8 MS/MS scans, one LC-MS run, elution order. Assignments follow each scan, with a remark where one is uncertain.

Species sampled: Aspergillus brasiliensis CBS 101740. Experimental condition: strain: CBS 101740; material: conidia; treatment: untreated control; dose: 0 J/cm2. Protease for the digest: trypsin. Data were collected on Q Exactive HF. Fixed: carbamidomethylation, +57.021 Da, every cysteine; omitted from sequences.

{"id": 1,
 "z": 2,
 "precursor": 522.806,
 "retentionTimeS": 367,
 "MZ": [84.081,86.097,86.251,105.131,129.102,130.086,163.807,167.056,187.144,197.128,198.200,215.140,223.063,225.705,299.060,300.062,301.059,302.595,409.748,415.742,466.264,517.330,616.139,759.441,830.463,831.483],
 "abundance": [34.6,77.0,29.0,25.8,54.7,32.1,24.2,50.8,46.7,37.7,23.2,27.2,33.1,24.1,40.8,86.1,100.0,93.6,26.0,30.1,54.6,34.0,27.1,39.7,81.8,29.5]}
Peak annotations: 84.081 -> immonium K-NH3, 86.097 -> immonium L/I, 129.102 -> y1-H2O+, 130.086 -> y1-NH3+, 187.144 -> a2+, 197.128 -> b2-H2O+, 215.140 -> b2+, 415.742 -> y8++, 466.264 -> y9++, 517.330 -> y4+, 759.441 -> y7+, 830.463 -> y8+
Top hit: LTAGGQKEIK - 0.90
Calculated monoisotopic mass: 1043.5975 Da; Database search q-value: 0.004; Protein's organism: Aspergillus brasiliensis

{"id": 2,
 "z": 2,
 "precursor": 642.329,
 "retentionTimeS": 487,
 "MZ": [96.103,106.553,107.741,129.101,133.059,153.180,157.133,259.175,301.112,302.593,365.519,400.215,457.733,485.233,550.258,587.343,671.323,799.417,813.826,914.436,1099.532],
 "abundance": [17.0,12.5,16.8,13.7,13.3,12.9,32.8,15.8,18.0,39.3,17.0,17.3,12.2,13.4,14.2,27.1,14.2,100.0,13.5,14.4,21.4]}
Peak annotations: 129.101 -> y1-H2O+, 157.133 -> a2+, 301.112 -> int. GQD, 400.215 -> y6++, 457.733 -> y7++, 485.233 -> b5+, 550.258 -> y9++, 587.343 -> y4+, 799.417 -> y6+, 914.436 -> y7+, 1099.532 -> y9+
Top hit: LAGQDPDFHRK - 0.45; else IAGQDPDFHRK - 0.45
Leucine and isoleucine cannot be told apart here.

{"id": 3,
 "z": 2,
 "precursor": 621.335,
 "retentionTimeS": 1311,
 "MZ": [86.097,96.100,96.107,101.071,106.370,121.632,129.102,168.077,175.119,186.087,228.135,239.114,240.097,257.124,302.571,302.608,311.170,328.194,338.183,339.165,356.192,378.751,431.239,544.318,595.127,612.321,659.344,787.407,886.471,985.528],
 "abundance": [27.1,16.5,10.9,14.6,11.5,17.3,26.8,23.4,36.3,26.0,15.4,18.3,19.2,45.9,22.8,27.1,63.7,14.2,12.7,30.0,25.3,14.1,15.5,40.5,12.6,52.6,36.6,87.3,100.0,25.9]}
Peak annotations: 86.097 -> immonium L/I, 101.071 -> a1+, 168.077 -> b2-H2O+, 175.119 -> y1+, 186.087 -> b2+, 228.135 -> int. VQ, 239.114 -> b3-H2O+, 240.097 -> b3-NH3+, 257.124 -> b3+, 338.183 -> b4-H2O+, 339.165 -> b4-NH3+, 356.192 -> b4+, 431.239 -> y3+, 544.318 -> y4+, 612.321 -> precursor-H2O++, 659.344 -> y5+, 787.407 -> y6+, 886.471 -> y7+, 985.528 -> y8+
Top hit: QGAVVQDIQQR - 0.99
Calculated monoisotopic mass: 1240.6524 Da; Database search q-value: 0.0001; Protein's organism: Aspergillus brasiliensis

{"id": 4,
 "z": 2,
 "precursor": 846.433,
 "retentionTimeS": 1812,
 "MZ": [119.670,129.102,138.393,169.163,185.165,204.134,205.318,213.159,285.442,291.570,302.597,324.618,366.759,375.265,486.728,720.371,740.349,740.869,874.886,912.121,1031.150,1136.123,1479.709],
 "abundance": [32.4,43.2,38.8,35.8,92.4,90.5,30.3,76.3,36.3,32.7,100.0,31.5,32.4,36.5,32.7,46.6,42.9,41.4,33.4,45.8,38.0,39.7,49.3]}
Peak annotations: 129.102 -> y1-H2O+, 185.165 -> a2+, 204.134 -> y2+, 213.159 -> b2+, 720.371 -> y7+, 740.349 -> y14++, 1479.709 -> y14+
Top hit: VLSTDNDKVASATWGK - 0.60; else something else - 0.40

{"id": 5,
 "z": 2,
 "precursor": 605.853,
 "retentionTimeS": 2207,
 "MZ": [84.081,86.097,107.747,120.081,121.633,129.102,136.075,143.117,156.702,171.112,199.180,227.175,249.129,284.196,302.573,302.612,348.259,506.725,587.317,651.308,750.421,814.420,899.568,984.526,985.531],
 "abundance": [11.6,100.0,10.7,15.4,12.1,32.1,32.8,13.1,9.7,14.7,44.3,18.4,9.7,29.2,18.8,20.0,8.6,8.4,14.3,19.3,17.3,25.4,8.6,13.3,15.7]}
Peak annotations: 84.081 -> immonium K-NH3, 86.097 -> immonium L/I, 129.102 -> y1-H2O+, 143.117 -> int. LG-CO, 171.112 -> int. LG, 199.180 -> a2+, 227.175 -> b2+, 284.196 -> b3+, 750.421 -> y8-CH4SO+, 814.420 -> y8+, 984.526 -> y10+, 985.531 -> y10+ iso1
Top hit: LLGLGGAVVM[Oxidation]HK - 0.90
Calculated monoisotopic mass: 1209.6904 Da; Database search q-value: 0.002; Protein's organism: Aspergillus brasiliensis

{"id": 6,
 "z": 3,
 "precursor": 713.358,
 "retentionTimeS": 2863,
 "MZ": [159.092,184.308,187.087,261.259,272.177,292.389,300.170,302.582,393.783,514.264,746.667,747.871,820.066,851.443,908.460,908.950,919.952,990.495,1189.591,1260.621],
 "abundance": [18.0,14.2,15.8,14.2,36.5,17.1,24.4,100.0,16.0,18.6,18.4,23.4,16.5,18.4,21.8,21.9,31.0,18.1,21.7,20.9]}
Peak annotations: 159.092 -> immonium W, 272.177 -> a2+, 300.170 -> b2+, 514.264 -> y4+, 747.871 -> y13++, 919.952 -> y17++, 1189.591 -> y10+, 1260.621 -> y11+
Top hit: IWSLGSPHANFTLEAHETK - 0.90
Calculated monoisotopic mass: 2137.0593 Da; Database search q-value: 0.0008; Protein's organism: Aspergillus brasiliensis

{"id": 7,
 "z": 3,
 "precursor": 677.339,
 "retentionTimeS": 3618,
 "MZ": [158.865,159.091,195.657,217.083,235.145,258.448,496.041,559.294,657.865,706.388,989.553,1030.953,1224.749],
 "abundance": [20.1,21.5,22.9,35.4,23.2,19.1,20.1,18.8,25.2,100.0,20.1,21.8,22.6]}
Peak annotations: 159.091 -> immonium W, 217.083 -> b2+, 657.865 -> y12++, 706.388 -> y13++
Top hit: SESEWPPTAALMEANKIR - 0.60; else something else - 0.40

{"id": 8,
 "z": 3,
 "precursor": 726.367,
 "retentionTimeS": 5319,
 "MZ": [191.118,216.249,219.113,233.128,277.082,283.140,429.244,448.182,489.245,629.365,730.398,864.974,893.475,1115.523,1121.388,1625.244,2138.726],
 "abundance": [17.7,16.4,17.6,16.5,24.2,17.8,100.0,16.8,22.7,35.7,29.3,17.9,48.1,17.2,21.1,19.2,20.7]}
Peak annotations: 191.118 -> a2+, 219.113 -> b2+, 283.140 -> int. PGQ, 429.244 -> y4+, 629.365 -> y6+, 730.398 -> y7+, 893.475 -> y8+
Top hit: FASFETIVEM[Oxidation]IYTSLPGQK - 0.90
Calculated monoisotopic mass: 2176.0762 Da; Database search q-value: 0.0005; Protein's organism: Aspergillus brasiliensis